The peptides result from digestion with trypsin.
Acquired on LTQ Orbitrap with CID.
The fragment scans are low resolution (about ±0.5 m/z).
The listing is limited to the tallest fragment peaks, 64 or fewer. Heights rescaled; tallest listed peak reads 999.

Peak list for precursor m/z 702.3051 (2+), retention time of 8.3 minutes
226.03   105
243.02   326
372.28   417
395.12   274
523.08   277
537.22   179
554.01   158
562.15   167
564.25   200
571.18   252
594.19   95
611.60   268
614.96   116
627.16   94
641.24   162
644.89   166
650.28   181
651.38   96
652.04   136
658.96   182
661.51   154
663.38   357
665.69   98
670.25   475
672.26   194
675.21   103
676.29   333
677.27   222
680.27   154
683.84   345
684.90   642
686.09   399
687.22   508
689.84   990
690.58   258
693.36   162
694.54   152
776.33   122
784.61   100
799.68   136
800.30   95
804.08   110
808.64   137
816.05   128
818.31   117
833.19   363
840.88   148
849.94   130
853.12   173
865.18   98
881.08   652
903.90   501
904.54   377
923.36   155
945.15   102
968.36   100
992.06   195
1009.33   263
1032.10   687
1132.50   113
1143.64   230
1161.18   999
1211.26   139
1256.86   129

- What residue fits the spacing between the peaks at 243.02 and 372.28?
  Taking the difference yields 129.26, in agreement with glutamate (E), residue mass 129.04.

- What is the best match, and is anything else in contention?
    NQEQAM[Oxidation]YQTM[Oxidation]K, 99%

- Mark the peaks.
  b2-NH3 at 226.03, b2 at 243.02, b3 at 372.28, y3 at 395.12, y4 at 523.08, b5-NH3 at 554.01, b5 at 571.18, precursor-H2O(2+) at 693.36, y6 at 833.19, b7 at 881.08, y7 at 903.90, b8 at 1009.33, y8 at 1032.10, y9 at 1161.18

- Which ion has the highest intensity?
  You are looking at y9 at m/z 1161.18, which corresponds to the last 9 residues (EQAMYQTMK), charge 1+.